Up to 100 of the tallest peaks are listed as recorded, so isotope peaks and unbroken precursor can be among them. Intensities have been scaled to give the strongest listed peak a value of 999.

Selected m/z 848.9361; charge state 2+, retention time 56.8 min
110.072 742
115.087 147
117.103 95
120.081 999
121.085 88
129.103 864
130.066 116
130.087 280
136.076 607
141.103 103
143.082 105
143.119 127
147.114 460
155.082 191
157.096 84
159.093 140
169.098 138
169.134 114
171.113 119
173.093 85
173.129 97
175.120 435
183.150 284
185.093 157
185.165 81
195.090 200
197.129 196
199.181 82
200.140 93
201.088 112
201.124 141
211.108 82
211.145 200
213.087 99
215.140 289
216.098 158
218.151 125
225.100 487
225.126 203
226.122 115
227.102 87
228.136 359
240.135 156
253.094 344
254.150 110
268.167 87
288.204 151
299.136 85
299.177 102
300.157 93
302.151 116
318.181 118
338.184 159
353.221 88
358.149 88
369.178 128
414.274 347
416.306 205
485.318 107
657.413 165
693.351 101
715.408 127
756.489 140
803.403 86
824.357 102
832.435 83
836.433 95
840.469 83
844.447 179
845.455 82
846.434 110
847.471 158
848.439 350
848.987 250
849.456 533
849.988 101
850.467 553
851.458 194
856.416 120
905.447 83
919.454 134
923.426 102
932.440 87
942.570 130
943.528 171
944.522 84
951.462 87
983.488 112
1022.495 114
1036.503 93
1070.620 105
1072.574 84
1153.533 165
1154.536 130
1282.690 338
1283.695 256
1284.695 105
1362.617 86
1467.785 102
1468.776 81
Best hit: DHTDQNIVIMLVGNK
Chance of being right: 0.98
PTMs: none; Molecular formula: C72H121N21O24S; Monoisotopic mass: 1695.8614 Da; Bond coverage: 6 of 14; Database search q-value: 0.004; Neutral mass: 1695.858 Da; Order not fixed by the main ion series: D1-H2, T3-I7, M10-V12, G13-N14
Peaks accounted for: 110.072 immonium H; 129.103 y1-H2O; 130.087 y1-NH3; 147.114 y1; 225.100 a2; 253.094 b2; 318.181 y3; 824.357 b7; 923.426 b8; 1036.503 b9

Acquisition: enzyme=trypsin. Spectra were acquired by HCD fragmentation.